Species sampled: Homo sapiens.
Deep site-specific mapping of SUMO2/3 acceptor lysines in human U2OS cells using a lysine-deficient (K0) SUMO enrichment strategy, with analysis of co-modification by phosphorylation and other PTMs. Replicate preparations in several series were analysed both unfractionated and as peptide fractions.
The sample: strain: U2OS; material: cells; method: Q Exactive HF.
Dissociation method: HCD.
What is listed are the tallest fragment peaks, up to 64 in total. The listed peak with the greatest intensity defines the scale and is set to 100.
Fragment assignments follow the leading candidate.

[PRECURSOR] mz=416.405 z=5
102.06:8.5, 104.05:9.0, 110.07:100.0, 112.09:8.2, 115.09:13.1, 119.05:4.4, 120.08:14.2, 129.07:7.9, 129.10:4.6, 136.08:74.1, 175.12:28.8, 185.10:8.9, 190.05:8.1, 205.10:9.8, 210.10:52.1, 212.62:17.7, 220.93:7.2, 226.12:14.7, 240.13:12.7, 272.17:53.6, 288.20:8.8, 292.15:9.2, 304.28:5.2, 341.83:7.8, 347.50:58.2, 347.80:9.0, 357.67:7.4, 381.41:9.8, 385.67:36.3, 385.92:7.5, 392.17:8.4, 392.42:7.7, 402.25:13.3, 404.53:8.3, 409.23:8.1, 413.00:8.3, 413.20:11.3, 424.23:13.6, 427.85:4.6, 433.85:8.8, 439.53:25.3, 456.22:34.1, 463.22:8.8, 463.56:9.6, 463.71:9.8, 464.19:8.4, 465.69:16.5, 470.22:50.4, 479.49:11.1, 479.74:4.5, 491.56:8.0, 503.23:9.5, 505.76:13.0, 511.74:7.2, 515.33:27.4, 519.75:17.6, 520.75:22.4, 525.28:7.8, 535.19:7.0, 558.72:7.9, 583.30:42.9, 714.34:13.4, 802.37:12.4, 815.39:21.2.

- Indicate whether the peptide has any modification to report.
  None.

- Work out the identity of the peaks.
  110.07 is imm. H, 136.08 is imm. Y, 347.50 is y9 3+, 272.17 is y2, 470.22 is b8 2+, 583.30 is y5, 175.12 is y1, 520.75 is y9 2+, 815.39 is y7, 519.75 is b9 2+, 226.12 is internal PQ, 714.34 is y6, 802.37 is b7, 413.20 is prec-NH3 5+ iso1, 463.71 is y8-NH3 2+, 292.15 is y5 2+, 104.05 is imm. M, 463.22 is y8-H2O 2+, 413.00 is prec-NH3 5+, 112.09 is imm. R-NH3, 409.23 is y3, 357.67 is y6 2+, 511.74 is y9-H2O 2+

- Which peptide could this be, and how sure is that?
  YGHGHHIHVPQTMSSHPR (confident)

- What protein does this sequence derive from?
  E3 ubiquitin-protein ligase Arkadia (RNF111, Q6ZNA4), residues 783 to 800.

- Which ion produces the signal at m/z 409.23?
  m/z 409.23 is assigned as y3, that is, the last 3 residues (HPR), charge 1+.

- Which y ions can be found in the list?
  y1, y2, y3, y5, y6, y7 and y9.

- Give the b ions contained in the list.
  b7, b8 and b9.